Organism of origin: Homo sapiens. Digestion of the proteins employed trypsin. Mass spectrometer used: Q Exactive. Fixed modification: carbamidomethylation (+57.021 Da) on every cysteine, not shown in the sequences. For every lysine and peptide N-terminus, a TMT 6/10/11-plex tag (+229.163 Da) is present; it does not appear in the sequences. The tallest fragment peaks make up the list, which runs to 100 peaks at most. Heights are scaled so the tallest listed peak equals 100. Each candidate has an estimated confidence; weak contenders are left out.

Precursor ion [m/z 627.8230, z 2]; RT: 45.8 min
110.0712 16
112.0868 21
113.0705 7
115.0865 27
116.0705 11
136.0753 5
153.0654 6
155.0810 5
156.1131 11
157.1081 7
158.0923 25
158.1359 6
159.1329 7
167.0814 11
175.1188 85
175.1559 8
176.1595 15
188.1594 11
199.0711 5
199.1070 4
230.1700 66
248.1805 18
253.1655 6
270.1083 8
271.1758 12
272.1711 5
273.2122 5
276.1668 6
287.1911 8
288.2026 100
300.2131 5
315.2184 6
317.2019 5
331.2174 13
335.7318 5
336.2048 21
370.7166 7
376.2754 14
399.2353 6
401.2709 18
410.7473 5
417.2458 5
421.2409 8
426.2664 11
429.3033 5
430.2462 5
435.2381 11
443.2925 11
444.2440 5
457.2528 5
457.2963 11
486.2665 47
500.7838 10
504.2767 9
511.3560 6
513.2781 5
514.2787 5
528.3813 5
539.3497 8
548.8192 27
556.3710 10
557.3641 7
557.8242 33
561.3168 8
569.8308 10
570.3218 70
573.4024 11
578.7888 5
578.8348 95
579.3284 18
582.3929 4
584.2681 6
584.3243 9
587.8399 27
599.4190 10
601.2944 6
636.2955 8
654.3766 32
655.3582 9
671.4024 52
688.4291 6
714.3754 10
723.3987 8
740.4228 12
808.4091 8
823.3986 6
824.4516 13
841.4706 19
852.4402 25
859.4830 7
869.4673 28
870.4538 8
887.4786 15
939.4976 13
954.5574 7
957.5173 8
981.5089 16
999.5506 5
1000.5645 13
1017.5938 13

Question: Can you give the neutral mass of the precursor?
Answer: 1253.631 Da, the result of (m/z minus 1.00728) times 2.

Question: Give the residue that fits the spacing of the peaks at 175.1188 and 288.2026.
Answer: Measured gap 113.0838 versus residue mass 113.0841: a match to leucine or isoleucine (L/I).

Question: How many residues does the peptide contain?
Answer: 8 residues.

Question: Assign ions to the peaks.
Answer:
mz,ion
175.1188,y1 +R
288.2026,y2 +L
417.2458,y3 +E
287.1911,b1 +G
443.2925,b2 +R
556.3710,b3 +L
671.4024,b4 +D
336.2048,b4 2+
157.1081,y1-H2O
158.0923,y1-NH3
271.1758,y2-NH3
399.2353,y3-H2O
486.2665,y4-H3PO4
601.2944,y5-H3PO4
714.3754,y6-H3PO4
426.2664,b2-NH3
539.3497,b3-NH3
654.3766,b4-NH3
740.4228,b5-H3PO4
370.7166,b5-H3PO4 2+
869.4673,b6-H3PO4
435.2381,b6-H3PO4 2+
528.3813,a3
578.8348,p-H3PO4 2+
112.0868,Imm-R-NH3
230.1700,whole tag

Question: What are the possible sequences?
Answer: GRLDS(ph)ELR 99%

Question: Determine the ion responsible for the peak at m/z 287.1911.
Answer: m/z 287.1911 is identified as b1, representing the first residue (G), charge 1+.

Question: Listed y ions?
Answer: y1, y2 and y3.

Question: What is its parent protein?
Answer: Keratin, type II cytoskeletal 79 (KRT79, Q5XKE5), residues 214 to 221; it is shared, with other genes numbering 4.